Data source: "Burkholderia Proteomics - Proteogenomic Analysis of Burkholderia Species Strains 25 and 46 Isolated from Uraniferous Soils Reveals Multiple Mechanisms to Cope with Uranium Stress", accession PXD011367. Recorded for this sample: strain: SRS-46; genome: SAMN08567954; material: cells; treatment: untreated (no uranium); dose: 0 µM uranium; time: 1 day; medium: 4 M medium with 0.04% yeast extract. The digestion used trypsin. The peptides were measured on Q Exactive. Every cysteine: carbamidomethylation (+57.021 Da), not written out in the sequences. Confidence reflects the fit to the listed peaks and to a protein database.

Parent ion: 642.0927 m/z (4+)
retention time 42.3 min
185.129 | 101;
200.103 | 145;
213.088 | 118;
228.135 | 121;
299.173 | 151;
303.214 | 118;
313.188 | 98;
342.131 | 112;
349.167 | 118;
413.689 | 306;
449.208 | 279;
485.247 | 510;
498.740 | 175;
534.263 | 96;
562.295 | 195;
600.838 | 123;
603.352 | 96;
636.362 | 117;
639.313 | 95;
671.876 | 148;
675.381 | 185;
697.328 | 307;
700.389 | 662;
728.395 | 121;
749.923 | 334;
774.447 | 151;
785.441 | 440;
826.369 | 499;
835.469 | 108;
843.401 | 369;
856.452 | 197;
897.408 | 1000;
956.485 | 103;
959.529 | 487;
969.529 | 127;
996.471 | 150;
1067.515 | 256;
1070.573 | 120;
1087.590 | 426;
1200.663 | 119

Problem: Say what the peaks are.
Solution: 303.214 y(2); 562.295 y(5); 675.381 y(6); 774.447 y(7); 959.529 y(9); 1087.590 y(10); 1200.663 y(11); 600.838 y(11)(2+); 636.362 y(12)(2+); 671.876 y(13)(2+); 700.389 y(14)(2+); 749.923 y(15)(2+); 785.441 y(16)(2+); 485.247 b(4); 697.328 b(6); 349.167 b(6)(2+); 826.369 b(7); 413.689 b(7)(2+); 897.408 b(8); 449.208 b(8)(2+); 996.471 b(9); 498.740 b(9)(2+); 1067.515 b(10); 534.263 b(10)(2+); 639.313 b(13)-17(2+); 185.129 internal-AI; 200.103 internal-GAA; 213.088 internal-PD; 228.135 internal-QV; 299.173 internal-IQG; 313.188 internal-AIQ; 342.131 internal-PDE

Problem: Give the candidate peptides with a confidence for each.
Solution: RDVNPDEAVAVGAAIQGQVLSGDRK (confident, 99%)
Probably mixed in: AVSKGDAVQLIGFGSFGSGK (3+, m/z 642.34): 728.395 b(8); 843.401 y(9); 856.452 b(9); 956.485 y(10)